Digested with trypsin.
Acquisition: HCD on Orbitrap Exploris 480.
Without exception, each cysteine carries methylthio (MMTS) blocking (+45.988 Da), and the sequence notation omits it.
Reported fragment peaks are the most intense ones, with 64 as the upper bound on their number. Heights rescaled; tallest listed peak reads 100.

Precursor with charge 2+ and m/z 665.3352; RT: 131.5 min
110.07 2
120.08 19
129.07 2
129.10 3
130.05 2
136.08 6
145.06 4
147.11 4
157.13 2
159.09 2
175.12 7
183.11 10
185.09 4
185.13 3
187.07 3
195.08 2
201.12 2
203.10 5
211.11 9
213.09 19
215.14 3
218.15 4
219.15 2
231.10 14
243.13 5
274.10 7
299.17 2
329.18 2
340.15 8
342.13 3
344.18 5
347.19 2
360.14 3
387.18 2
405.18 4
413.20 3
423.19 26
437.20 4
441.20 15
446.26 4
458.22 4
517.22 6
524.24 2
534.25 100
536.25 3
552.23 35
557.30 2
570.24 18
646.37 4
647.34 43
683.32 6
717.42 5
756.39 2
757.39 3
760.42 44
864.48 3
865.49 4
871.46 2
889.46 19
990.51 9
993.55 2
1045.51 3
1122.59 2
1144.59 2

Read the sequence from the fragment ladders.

For precursor m/z 665.3352 and charge 2+: neutral mass 1328.656 Da.

y ladder, starting at 19.018 for water plus a proton, read from the C-terminus:
y1 175.12: +156.10 = R
y3 437.20: +262.08 = tentatively C(+45.99) + L/I, or D + F, or D + M(+15.99), or M + M, order unknown
y4 534.25: +97.05 = P
y5 647.34: +113.09 = L/I
y6 760.42: +113.08 = L/I
y7 889.46: +129.04 = E
y8 990.51: +101.05 = T
Difference between MH+ and the last y ion: 339.15 = a gap, left open

b series | from N-terminus | start H+ (1.007):
b 211.11: +210.10 = a gap, left open
b 340.15: +129.04 = E
b 441.20: +101.05 = T
b 570.24: +129.04 = E
b 683.32: +113.08 = L/I

The steps fix <gap 210.10>ETELLP<gap 262.08>R, where a mass stands for residues that they leave open. Leu and Ile weigh the same, so both are written L.

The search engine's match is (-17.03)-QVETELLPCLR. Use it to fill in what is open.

(-17.03)-QV accounts for the 210.10 gap (calc. 210.100).
C(+45.99)L accounts for the 262.08 gap (calc. 262.081).
Peptide mass: 1328.647 Da (calculated).

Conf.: 99%
Assigned peaks: 175.12 (y1); 437.20 (y3); 534.25 (y4); 647.34 (y5); 760.42 (y6); 889.46 (y7); 990.51 (y8); 211.11 (b2); 340.15 (b3); 441.20 (b4); 570.24 (b5); 683.32 (b6); 517.22 (y4-NH3); 423.19 (b4-H2O); 552.23 (b5-H2O); 183.11 (a2); 203.10 (internal ET-CO); 213.09 (internal ET-H2O); 215.14 (internal EL-CO); 231.10 (internal ET); 243.13 (internal EL); 344.18 (internal TEL); 360.14 (internal ETE)
Probably co-isolated: SGELAVQALEQFATVVEAK/3 at m/z 664.03, with 145.06 (b2); 147.11 (y1); 218.15 (y2); 274.10 (b3); 347.19 (y3); 387.18 (b4); 446.26 (y4); 458.22 (b5); 557.30 (b6); 717.42 (y7); 756.39 (b8); 864.48 (y8)